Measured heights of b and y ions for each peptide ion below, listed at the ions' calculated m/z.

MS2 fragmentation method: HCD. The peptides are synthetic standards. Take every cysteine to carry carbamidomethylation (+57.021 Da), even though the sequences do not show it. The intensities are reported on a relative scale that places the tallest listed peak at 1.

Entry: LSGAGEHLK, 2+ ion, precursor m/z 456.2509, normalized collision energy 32
m_z=147.113 | abundance=0.05 | assignment=y1
m_z=201.123 | abundance=0.24 | assignment=b2
m_z=258.145 | abundance=0.04 | assignment=b3
m_z=260.197 | abundance=0.04 | assignment=y2
m_z=327.682 | abundance=0.06 | assignment=y6++
m_z=356.193 | abundance=0.09 | assignment=y7++
m_z=397.256 | abundance=0.13 | assignment=y3
m_z=399.709 | abundance=0.14 | assignment=y8++
m_z=526.298 | abundance=0.03 | assignment=y4
m_z=583.320 | abundance=0.25 | assignment=y5
m_z=652.305 | abundance=0.19 | assignment=b7
m_z=654.357 | abundance=0.12 | assignment=y6
m_z=711.378 | abundance=0.77 | assignment=y7
m_z=798.410 | abundance=1.00 | assignment=y8

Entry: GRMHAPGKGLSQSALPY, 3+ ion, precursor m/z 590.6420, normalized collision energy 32
m_z=182.081 | abundance=0.02 | assignment=y1
m_z=214.130 | abundance=0.01 | assignment=b2
m_z=279.134 | abundance=1.00 | assignment=y2
m_z=345.170 | abundance=0.01 | assignment=b3
m_z=392.218 | abundance=0.02 | assignment=y3
m_z=482.229 | abundance=0.09 | assignment=b4
m_z=503.274 | abundance=0.01 | assignment=b10++
m_z=553.266 | abundance=0.29 | assignment=b5
m_z=610.819 | abundance=0.02 | assignment=b12++
m_z=650.319 | abundance=0.02 | assignment=b6
m_z=654.336 | abundance=0.03 | assignment=b13++
m_z=689.854 | abundance=0.17 | assignment=b14++
m_z=707.341 | abundance=0.01 | assignment=b7
m_z=746.396 | abundance=0.17 | assignment=b15++
m_z=835.436 | abundance=0.01 | assignment=b8
m_z=1005.541 | abundance=0.01 | assignment=b10

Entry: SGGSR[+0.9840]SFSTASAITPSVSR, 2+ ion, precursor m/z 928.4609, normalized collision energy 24
m_z=175.119 | abundance=0.04 | assignment=y1
m_z=262.151 | abundance=0.13 | assignment=y2
m_z=289.114 | abundance=0.05 | assignment=b4
m_z=361.219 | abundance=0.03 | assignment=y3
m_z=446.199 | abundance=0.10 | assignment=b5
m_z=448.251 | abundance=0.03 | assignment=y4
m_z=533.231 | abundance=0.05 | assignment=b6
m_z=545.304 | abundance=0.99 | assignment=y5
m_z=646.352 | abundance=1.00 | assignment=y6
m_z=680.300 | abundance=0.08 | assignment=b7
m_z=759.436 | abundance=0.28 | assignment=y7
m_z=767.332 | abundance=0.04 | assignment=b8
m_z=784.407 | abundance=0.04 | assignment=y15++
m_z=830.473 | abundance=0.21 | assignment=y8
m_z=856.434 | abundance=0.02 | assignment=y17++
m_z=868.380 | abundance=0.04 | assignment=b9
m_z=917.505 | abundance=0.43 | assignment=y9
m_z=939.417 | abundance=0.09 | assignment=b10
m_z=988.542 | abundance=0.24 | assignment=y10
m_z=1026.449 | abundance=0.06 | assignment=b11
m_z=1089.590 | abundance=0.19 | assignment=y11
m_z=1097.486 | abundance=0.09 | assignment=b12
m_z=1176.622 | abundance=0.36 | assignment=y12
m_z=1210.570 | abundance=0.27 | assignment=b13
m_z=1311.618 | abundance=0.21 | assignment=b14
m_z=1323.690 | abundance=0.15 | assignment=y13
m_z=1410.722 | abundance=0.25 | assignment=y14
m_z=1594.771 | abundance=0.02 | assignment=b17

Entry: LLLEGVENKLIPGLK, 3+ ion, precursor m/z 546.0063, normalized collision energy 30
m_z=147.113 | abundance=0.06 | assignment=y1
m_z=227.175 | abundance=0.39 | assignment=b2
m_z=317.218 | abundance=0.06 | assignment=y3
m_z=414.271 | abundance=1.00 | assignment=y4
m_z=441.792 | abundance=0.04 | assignment=y8++
m_z=469.302 | abundance=0.04 | assignment=b4
m_z=506.314 | abundance=0.04 | assignment=y9++
m_z=527.355 | abundance=0.16 | assignment=y5
m_z=584.358 | abundance=0.18 | assignment=y11++
m_z=640.439 | abundance=0.14 | assignment=y6
m_z=648.880 | abundance=0.17 | assignment=y12++
m_z=705.422 | abundance=0.57 | assignment=y13++
m_z=754.435 | abundance=0.09 | assignment=b7
m_z=761.964 | abundance=0.16 | assignment=y14++
m_z=882.577 | abundance=0.09 | assignment=y8
m_z=996.572 | abundance=0.19 | assignment=b9
m_z=1011.620 | abundance=0.12 | assignment=y9
m_z=1109.656 | abundance=0.08 | assignment=b10
m_z=1167.710 | abundance=0.08 | assignment=y11

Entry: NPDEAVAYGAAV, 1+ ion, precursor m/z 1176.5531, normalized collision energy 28
m_z=212.103 | abundance=0.07 | assignment=b2
m_z=327.130 | abundance=0.03 | assignment=b3
m_z=456.173 | abundance=0.26 | assignment=b4
m_z=480.245 | abundance=0.06 | assignment=y5
m_z=527.210 | abundance=1.00 | assignment=b5
m_z=551.282 | abundance=0.10 | assignment=y6
m_z=626.278 | abundance=0.98 | assignment=b6
m_z=697.315 | abundance=0.93 | assignment=b7
m_z=860.378 | abundance=0.41 | assignment=b8
m_z=917.400 | abundance=0.29 | assignment=b9
m_z=988.437 | abundance=0.33 | assignment=b10
m_z=1059.474 | abundance=0.16 | assignment=b11
m_z=1062.510 | abundance=0.05 | assignment=y11

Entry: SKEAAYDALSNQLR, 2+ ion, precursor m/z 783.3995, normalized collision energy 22
m_z=175.119 | abundance=0.15 | assignment=y1
m_z=216.134 | abundance=0.38 | assignment=b2
m_z=345.177 | abundance=0.31 | assignment=b3
m_z=416.214 | abundance=0.29 | assignment=b4
m_z=487.251 | abundance=0.73 | assignment=b5
m_z=530.305 | abundance=0.13 | assignment=y4
m_z=617.337 | abundance=0.73 | assignment=y5
m_z=650.314 | abundance=0.44 | assignment=b6
m_z=730.421 | abundance=0.40 | assignment=y6
m_z=765.341 | abundance=0.61 | assignment=b7
m_z=801.458 | abundance=0.68 | assignment=y7
m_z=836.378 | abundance=0.16 | assignment=b8
m_z=916.485 | abundance=0.70 | assignment=y8
m_z=949.463 | abundance=0.63 | assignment=b9
m_z=1079.548 | abundance=1.00 | assignment=y9
m_z=1150.585 | abundance=0.53 | assignment=y10
m_z=1221.622 | abundance=0.59 | assignment=y11
m_z=1350.665 | abundance=0.51 | assignment=y12

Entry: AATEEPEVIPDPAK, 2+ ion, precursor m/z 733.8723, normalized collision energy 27
m_z=143.081 | abundance=0.02 | assignment=b2
m_z=244.129 | abundance=0.06 | assignment=b3
m_z=315.203 | abundance=0.13 | assignment=y3
m_z=373.172 | abundance=0.06 | assignment=b4
m_z=483.269 | abundance=0.14 | assignment=y9++
m_z=502.214 | abundance=0.13 | assignment=b5
m_z=527.282 | abundance=0.34 | assignment=y5
m_z=547.790 | abundance=0.02 | assignment=y10++
m_z=640.366 | abundance=0.14 | assignment=y6
m_z=662.835 | abundance=0.03 | assignment=y12++
m_z=739.435 | abundance=0.04 | assignment=y7
m_z=827.378 | abundance=0.05 | assignment=b8
m_z=868.477 | abundance=0.03 | assignment=y8
m_z=940.462 | abundance=0.05 | assignment=b9
m_z=965.530 | abundance=1.00 | assignment=y9
m_z=1094.573 | abundance=0.15 | assignment=y10
m_z=1223.615 | abundance=0.05 | assignment=y11
m_z=1324.663 | abundance=0.03 | assignment=y12

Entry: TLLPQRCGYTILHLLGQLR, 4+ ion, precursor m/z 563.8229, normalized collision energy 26
m_z=215.139 | abundance=0.24 | assignment=b2
m_z=328.223 | abundance=0.06 | assignment=b3
m_z=418.759 | abundance=0.02 | assignment=y7++
m_z=473.283 | abundance=0.03 | assignment=y4
m_z=545.279 | abundance=0.02 | assignment=b9++
m_z=586.367 | abundance=0.04 | assignment=y5
m_z=610.005 | abundance=0.02 | assignment=y15+++
m_z=642.356 | abundance=1.00 | assignment=y16+++
m_z=680.051 | abundance=0.66 | assignment=y17+++
m_z=699.451 | abundance=0.03 | assignment=y6
m_z=717.745 | abundance=0.04 | assignment=y18+++
m_z=836.510 | abundance=0.02 | assignment=y7

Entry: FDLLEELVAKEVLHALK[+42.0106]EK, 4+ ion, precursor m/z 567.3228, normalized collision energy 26
m_z=263.103 | abundance=0.29 | assignment=b2
m_z=376.187 | abundance=0.10 | assignment=b3
m_z=384.224 | abundance=0.05 | assignment=y6++
m_z=440.766 | abundance=0.02 | assignment=y7++
m_z=446.261 | abundance=0.01 | assignment=y3
m_z=469.617 | abundance=0.02 | assignment=y12+++
m_z=507.312 | abundance=0.02 | assignment=y13+++
m_z=550.326 | abundance=0.06 | assignment=y14+++
m_z=554.822 | abundance=0.02 | assignment=y9++
m_z=559.345 | abundance=0.03 | assignment=y4
m_z=593.340 | abundance=0.42 | assignment=y15+++
m_z=618.869 | abundance=0.04 | assignment=y10++
m_z=630.382 | abundance=0.07 | assignment=y5
m_z=631.035 | abundance=0.71 | assignment=y16+++
m_z=654.388 | abundance=0.14 | assignment=y11++
m_z=668.729 | abundance=1.00 | assignment=y17+++
m_z=703.922 | abundance=0.12 | assignment=y12++
m_z=707.072 | abundance=0.59 | assignment=y18+++
m_z=707.393 | abundance=0.40 | assignment=b18+++
m_z=760.464 | abundance=0.08 | assignment=y13++
m_z=767.441 | abundance=0.04 | assignment=y6
m_z=824.985 | abundance=0.15 | assignment=y14++
m_z=880.525 | abundance=0.03 | assignment=y7
m_z=889.507 | abundance=0.24 | assignment=y15++
m_z=946.049 | abundance=0.09 | assignment=y16++

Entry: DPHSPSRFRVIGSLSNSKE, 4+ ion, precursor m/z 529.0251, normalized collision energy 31
m_z=148.060 | abundance=0.50 | assignment=y1
m_z=213.087 | abundance=0.12 | assignment=b2
m_z=276.155 | abundance=0.25 | assignment=y2
m_z=350.146 | abundance=0.12 | assignment=b3
m_z=363.187 | abundance=0.10 | assignment=y3
m_z=467.746 | abundance=0.04 | assignment=y9++
m_z=477.230 | abundance=0.10 | assignment=y4
m_z=479.585 | abundance=0.06 | assignment=b13+++
m_z=517.280 | abundance=0.06 | assignment=y10++
m_z=527.290 | abundance=0.02 | assignment=y14+++
m_z=546.290 | abundance=0.33 | assignment=b15+++
m_z=559.641 | abundance=0.13 | assignment=y15+++
m_z=564.262 | abundance=0.17 | assignment=y5
m_z=584.304 | abundance=0.10 | assignment=b16+++
m_z=588.651 | abundance=0.79 | assignment=y16+++
m_z=595.330 | abundance=0.04 | assignment=y11++
m_z=613.315 | abundance=0.08 | assignment=b17+++
m_z=634.338 | abundance=1.00 | assignment=y17+++
m_z=666.689 | abundance=0.04 | assignment=y18+++
m_z=718.873 | abundance=0.10 | assignment=b13++
m_z=746.915 | abundance=0.02 | assignment=y13++
m_z=775.415 | abundance=0.08 | assignment=b14++
m_z=818.931 | abundance=0.37 | assignment=b15++
m_z=875.953 | abundance=0.13 | assignment=b16++

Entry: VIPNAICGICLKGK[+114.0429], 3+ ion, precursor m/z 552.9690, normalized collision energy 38
m_z=213.160 | abundance=0.51 | assignment=b2
m_z=261.156 | abundance=0.52 | assignment=y1
m_z=318.177 | abundance=0.60 | assignment=y2
m_z=360.197 | abundance=0.02 | assignment=y5++
m_z=446.272 | abundance=0.96 | assignment=y3
m_z=495.293 | abundance=0.05 | assignment=b5
m_z=525.265 | abundance=0.08 | assignment=y8++
m_z=559.356 | abundance=0.47 | assignment=y4
m_z=617.326 | abundance=0.05 | assignment=y10++
m_z=719.387 | abundance=1.00 | assignment=y5
m_z=722.874 | abundance=0.13 | assignment=y12++
m_z=832.471 | abundance=0.26 | assignment=y6
m_z=889.492 | abundance=0.34 | assignment=y7
m_z=1049.523 | abundance=0.60 | assignment=y8
m_z=1162.607 | abundance=0.13 | assignment=y9
m_z=1233.644 | abundance=0.16 | assignment=y10
m_z=1347.687 | abundance=0.05 | assignment=y11

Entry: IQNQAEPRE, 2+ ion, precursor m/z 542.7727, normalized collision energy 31
m_z=242.150 | abundance=0.27 | assignment=b2
m_z=304.162 | abundance=0.02 | assignment=y2
m_z=356.193 | abundance=0.04 | assignment=b3
m_z=401.214 | abundance=0.53 | assignment=y3
m_z=484.251 | abundance=0.02 | assignment=b4
m_z=486.231 | abundance=0.05 | assignment=y8++
m_z=530.257 | abundance=0.14 | assignment=y4
m_z=601.294 | abundance=0.27 | assignment=y5
m_z=729.353 | abundance=0.18 | assignment=y6
m_z=843.396 | abundance=1.00 | assignment=y7
m_z=971.454 | abundance=0.10 | assignment=y8